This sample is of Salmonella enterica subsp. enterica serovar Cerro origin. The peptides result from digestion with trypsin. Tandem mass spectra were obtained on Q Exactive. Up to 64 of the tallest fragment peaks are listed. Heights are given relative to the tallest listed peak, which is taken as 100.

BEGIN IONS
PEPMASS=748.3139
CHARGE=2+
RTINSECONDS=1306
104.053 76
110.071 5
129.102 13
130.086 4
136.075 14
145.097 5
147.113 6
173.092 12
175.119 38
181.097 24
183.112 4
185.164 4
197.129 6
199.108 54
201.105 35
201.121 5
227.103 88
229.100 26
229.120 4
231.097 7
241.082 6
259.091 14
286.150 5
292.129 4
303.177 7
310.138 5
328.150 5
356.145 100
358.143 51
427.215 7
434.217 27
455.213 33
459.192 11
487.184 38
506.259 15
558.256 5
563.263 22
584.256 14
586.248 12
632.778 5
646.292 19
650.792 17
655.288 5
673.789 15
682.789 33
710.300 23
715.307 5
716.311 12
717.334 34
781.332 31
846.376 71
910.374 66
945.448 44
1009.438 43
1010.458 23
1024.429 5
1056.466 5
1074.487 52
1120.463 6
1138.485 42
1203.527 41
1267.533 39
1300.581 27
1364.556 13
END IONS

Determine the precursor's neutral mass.
From (m/z − 1.00728) × 2 we get 1494.613 Da.

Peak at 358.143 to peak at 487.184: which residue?
The match is glutamate (E): gap 129.041, residue mass 129.043.

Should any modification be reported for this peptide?
Yes, the following: oxidation on M8.

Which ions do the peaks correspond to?
356.145 (int(PEE)) | 227.103 (int(PE)) | 104.053 (immonium M) | 846.376 (y7-CH4SO) | 910.374 (y7) | 199.108 (int(PE-CO)) | 1074.487 (y9-CH4SO) | 358.143 (b3) | 945.448 (y8-CH4SO) | 1009.438 (y8) | 1138.485 (y9) | 1203.527 (y10-CH4SO) | 1267.533 (y10) | 487.184 (b4) | 175.119 (y1) | 201.105 (a2) | 717.334 (y6-CH4SO) | 682.789 (y11++) | 455.213 (int(PEEV)) | 781.332 (y6) | 1300.581 (y11-CH4SO) | 434.217 (y3) | 229.100 (b2) | 710.300 (y5) | 563.263 (y4) | 646.292 (y5-CH4SO) | 650.792 (y11-CH4SO++) | 673.789 (y11-H2O++) | 584.256 (int(PEEVE)) | 259.091 (int(EE)) | 1364.556 (y11) | 586.248 (b5) | 716.311 (parent-CH4SO++) | 459.192 (a4) | 303.177 (y2) | 231.097 (int(EE-CO)) | 1120.463 (y9-H2O) | 241.082 (int(EE-H2O)) | 558.256 (a5) | 655.288 (int(PEEVEA)) | 286.150 (y2-NH3) | 201.121 (int(EV-CO)) | 715.307 (b6) | 229.120 (int(EV))

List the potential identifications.
MPEEVEAM(ox)EMQR
Chance of being right: 99%

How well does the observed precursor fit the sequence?
Against the calculated m/z of 748.3149, the error is -1.4 ppm.

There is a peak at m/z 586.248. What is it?
Peak m/z 586.248 -> b5: the first 5 residues (MPEEV), charge 1+.

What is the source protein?
Protein translocase subunit SecA (secA, Q8ZRT7, Salmonella typhimurium), residues 833 to 844; the same sequence is also encoded elsewhere (other genes: 2).